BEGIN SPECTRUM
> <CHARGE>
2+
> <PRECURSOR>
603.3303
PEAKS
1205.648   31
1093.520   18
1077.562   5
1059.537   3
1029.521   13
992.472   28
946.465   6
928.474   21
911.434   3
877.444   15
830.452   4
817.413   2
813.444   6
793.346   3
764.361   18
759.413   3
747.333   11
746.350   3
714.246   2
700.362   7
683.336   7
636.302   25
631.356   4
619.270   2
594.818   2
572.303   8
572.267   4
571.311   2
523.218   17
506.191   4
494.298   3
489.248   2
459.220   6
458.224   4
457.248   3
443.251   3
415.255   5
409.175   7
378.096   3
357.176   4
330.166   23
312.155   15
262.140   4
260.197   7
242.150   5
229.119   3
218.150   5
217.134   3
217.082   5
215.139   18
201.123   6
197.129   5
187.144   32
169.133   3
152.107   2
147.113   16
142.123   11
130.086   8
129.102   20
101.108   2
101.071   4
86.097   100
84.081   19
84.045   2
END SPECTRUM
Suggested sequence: KGLNQFEELK
Estimated probability: 90%
Other contenders: none found
Modified residues: none | Theoretical neutral mass: 1204.6452 Da | Matched intensity: 36% | Cleavages seen: 4 of 9 | Source protein: DUF350 domain-containing protein (NCAV_1138, A0A2K5ARN4) | Location: 119-128 | Taxon: Candidatus Nitrosocaldus | Measured neutral mass: 1204.646 Da
Peak assignments:
mz,ion
84.045,E-H2O immonium
84.081,K-NH3 immonium
86.097,L/I immonium
101.071,Q immonium
101.108,a1+
129.102,y1-H2O+
130.086,y1-NH3+
147.113,y1+
260.197,y2+
594.818,precursor-NH3++
817.413,b7+
946.465,b8+
1059.537,b9+
1077.562,y9+
1205.648,precursor+

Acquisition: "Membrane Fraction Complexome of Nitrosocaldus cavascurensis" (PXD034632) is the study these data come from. Sample origin: Candidatus Nitrosocaldus cavascurensis. Experimental condition: material: cell membrane fraction; medium: freshwater medium with 1 mM ammonium chloride and 1 mM pyruvate; setting: bioreactor batch culture at 68 °C, pH 7.0; extract: n-dodecyl-beta-D-maltoside solubilized membrane proteins, blue-native PAGE gel bands. Peptides were produced with trypsin as the protease. Instrument | Q Exactive HF. Where isotope peaks gave a fragment's charge, it was converted to its singly charged m/z.